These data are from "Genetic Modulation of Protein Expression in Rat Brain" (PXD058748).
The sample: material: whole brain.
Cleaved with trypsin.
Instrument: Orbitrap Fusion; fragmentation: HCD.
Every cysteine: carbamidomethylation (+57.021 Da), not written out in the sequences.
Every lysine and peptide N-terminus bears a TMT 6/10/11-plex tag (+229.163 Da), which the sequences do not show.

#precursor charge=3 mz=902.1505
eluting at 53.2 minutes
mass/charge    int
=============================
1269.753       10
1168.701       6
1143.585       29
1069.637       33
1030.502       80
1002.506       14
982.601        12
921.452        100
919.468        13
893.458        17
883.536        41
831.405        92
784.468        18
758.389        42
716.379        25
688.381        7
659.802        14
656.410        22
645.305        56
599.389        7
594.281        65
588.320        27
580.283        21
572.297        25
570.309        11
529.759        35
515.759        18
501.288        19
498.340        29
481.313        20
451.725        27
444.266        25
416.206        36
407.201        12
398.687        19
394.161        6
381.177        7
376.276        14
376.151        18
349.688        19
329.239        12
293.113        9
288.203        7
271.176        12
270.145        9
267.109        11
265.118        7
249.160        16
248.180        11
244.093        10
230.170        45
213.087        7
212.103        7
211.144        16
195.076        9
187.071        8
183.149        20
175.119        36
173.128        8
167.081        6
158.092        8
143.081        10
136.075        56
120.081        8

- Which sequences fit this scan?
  {"VDGSQDAQLYETVSVVQGTPILR": 0.99}

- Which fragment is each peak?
  136.075 imm. Y | 158.092 y1-NH3+ | 175.119 y1+ | 183.149 int(PI-CO) | 187.071 int(DA) | 211.144 int(PI) | 230.170 whole tag | 244.093 int(QD) | 265.118 int(YE-CO) | 271.176 y2-NH3+ | 288.203 y2+ | 293.113 int(YE) | 329.239 b1+ | 376.151 int(YET-H2O) | 394.161 int(YET) | 444.266 b2+ | 481.313 y4-NH3+ | 498.340 y4+ | 501.288 b3+ | 570.309 b4-H2O+ | 588.320 b4+ | 599.389 y5+ | 656.410 y6+ | 688.381 a5+ | 716.379 b5+ | 784.468 y7+ | 831.405 b6+ | 883.536 y8+ | 982.601 y9+ | 1002.506 a8+ | 1030.502 b8+ | 1069.637 y10+ | 1143.585 b9+ | 1168.701 y11+ | 1269.753 y12+